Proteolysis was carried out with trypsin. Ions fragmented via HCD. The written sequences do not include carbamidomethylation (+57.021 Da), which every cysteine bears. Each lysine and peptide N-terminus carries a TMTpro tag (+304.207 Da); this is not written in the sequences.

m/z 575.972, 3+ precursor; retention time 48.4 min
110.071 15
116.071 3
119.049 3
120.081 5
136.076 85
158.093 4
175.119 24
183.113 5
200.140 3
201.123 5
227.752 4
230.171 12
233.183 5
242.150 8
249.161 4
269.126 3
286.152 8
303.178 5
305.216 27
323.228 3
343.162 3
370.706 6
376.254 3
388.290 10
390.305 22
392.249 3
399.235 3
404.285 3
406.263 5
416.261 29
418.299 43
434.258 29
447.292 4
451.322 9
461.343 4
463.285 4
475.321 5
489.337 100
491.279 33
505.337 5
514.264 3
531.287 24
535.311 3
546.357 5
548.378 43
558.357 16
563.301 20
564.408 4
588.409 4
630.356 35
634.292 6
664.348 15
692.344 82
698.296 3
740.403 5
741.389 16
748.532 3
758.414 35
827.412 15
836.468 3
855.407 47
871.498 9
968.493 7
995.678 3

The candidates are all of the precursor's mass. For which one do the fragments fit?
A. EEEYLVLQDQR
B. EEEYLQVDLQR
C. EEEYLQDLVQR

B
Count of matched b and y ions: 9 for A, 12 for B and 10 for C.

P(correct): 99%
Peak assignments:
m/z 136.076: immonium Y
m/z 158.093: y1-17
m/z 175.119: y1
m/z 242.150: int(LQ)
m/z 286.152: y2-17
m/z 303.178: y2
m/z 305.216: intact tag
m/z 343.162: int(QVD)
m/z 370.706: y6-18(2+)
m/z 399.235: y3-17
m/z 406.263: a1
m/z 416.261: y3
m/z 434.258: b1
m/z 514.264: y4-17
m/z 531.287: y4
m/z 535.311: a2
m/z 563.301: b2
m/z 630.356: y5
m/z 664.348: a3
m/z 692.344: b3
m/z 740.403: y6-18
m/z 741.389: y6-17
m/z 758.414: y6
m/z 827.412: a4
m/z 855.407: b4
m/z 871.498: y7
m/z 968.493: b5